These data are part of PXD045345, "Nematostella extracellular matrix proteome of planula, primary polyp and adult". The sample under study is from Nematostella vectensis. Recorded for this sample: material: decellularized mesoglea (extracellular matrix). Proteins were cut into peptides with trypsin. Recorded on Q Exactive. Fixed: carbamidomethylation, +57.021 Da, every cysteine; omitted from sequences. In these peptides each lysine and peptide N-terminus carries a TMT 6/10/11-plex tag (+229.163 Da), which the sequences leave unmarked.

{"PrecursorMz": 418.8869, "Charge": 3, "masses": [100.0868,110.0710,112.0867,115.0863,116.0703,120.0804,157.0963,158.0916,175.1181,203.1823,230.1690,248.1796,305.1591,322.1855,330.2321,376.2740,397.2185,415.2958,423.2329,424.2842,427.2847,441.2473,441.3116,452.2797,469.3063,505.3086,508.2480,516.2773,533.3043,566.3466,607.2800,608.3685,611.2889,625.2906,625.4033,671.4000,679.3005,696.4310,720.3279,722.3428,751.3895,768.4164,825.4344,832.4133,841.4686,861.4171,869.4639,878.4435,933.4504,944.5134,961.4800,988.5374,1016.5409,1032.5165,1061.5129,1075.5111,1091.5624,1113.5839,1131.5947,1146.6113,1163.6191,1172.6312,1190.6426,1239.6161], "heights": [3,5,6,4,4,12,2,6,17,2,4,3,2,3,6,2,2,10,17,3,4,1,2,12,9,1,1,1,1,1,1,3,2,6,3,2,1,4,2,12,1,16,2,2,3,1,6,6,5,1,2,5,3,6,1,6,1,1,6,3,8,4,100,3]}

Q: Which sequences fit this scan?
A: M[Oxidation]RPSDTFR [0.99]

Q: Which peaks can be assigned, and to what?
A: R-NH3 immonium (112.0867), F immonium (120.0804), y1-NH3 (158.0916), y1 (175.1181), tag ion (230.1690), y2-NH3 (305.1591), y2 (322.1855), y3 (423.2329), b2-CH4SO (469.3063), a2 (505.3086), b2-NH3 (516.2773), b2 (533.3043), y5-H2O (607.2800), y5 (625.2906), y6 (722.3428), b5-CH4SO (768.4164), b5 (832.4133), y7-NH3 (861.4171), b6-CH4SO (869.4639), y7 (878.4435)

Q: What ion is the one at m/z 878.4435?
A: At m/z 878.4435 the ion is y7, which denotes the last 7 residues (RPSDTFR), charge 1+.

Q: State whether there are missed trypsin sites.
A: No missed cleavages.

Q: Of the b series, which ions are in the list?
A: b2 and b5.

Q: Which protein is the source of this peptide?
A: Ig-like domain-containing protein (NEMVEDRAFT_v1g241044, A7RVU3), residues 70 to 77; it is shared, with other genes numbering 2.